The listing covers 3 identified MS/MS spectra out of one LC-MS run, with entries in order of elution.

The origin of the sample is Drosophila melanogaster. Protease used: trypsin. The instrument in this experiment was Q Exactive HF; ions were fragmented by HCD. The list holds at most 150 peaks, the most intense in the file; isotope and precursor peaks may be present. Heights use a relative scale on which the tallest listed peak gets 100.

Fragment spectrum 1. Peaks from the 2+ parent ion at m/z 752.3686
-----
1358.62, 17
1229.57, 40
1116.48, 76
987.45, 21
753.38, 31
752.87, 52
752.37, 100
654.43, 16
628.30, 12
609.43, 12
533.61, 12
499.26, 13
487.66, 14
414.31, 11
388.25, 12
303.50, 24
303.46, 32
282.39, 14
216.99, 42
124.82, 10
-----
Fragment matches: y3 (388.25), b4 (499.26), b5 (628.30), b8 (987.45), b9 (1116.48), b10 (1229.57)
Top candidate: RNLDETEEELQK [90%]
Bond coverage: 5 of 11

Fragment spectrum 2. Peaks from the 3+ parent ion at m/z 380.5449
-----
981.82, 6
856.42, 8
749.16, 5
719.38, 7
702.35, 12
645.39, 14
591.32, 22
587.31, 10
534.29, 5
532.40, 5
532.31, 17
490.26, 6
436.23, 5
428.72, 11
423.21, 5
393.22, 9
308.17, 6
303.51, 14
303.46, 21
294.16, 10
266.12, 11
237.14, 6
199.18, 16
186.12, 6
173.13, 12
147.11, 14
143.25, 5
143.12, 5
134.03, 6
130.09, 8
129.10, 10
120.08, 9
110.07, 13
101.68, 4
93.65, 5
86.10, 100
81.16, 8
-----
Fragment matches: y1 (147.11), y5 (591.32), y6 (719.38), y7^2 (428.72), y1-H2O (129.10), y1-NH3 (130.09), y6-NH3 (702.35), internal-VH (237.14), internal-HQ (266.12), internal-AVH (308.17), imm. L/I (86.10), imm. H (110.07), imm. F (120.08)
Top candidate: IAVHQPEFAK [90%]
Bond coverage: 4 of 9

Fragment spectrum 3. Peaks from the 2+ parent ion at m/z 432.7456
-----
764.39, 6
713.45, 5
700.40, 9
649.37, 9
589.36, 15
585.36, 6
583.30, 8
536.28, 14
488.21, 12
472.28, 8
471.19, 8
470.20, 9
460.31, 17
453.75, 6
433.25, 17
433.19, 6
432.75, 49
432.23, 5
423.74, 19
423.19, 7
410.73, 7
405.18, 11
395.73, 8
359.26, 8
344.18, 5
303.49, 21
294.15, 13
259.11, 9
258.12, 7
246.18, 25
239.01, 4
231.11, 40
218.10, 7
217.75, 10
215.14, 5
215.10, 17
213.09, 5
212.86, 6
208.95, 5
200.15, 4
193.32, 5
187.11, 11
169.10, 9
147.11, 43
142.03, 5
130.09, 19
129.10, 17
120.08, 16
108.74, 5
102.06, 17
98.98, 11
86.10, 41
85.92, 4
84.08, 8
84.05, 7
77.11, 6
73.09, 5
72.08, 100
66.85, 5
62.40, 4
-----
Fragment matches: y1 (147.11), y2 (246.18), y3 (359.26), y4 (460.31), y5 (589.36), b3 (405.18), y1-H2O (129.10), y1-NH3 (130.09), b2-NH3 (259.11), precursor-H2O^2 (423.74), internal-TI (215.14), imm. V (72.08), imm. E-H2O (84.05), imm. K-NH3 (84.08), imm. L/I (86.10), imm. E (102.06), imm. F (120.08), imm. V isotope (73.09)
Top candidate: QFETIVK [99%]
Bond coverage: 5 of 6
Apparently also in the isolation window: VDILEM[Oxidation]K [z=2] - b2 (215.10), y2 (294.15), y3 (423.19), y4 (536.28), y5 (649.37), y6 (764.39)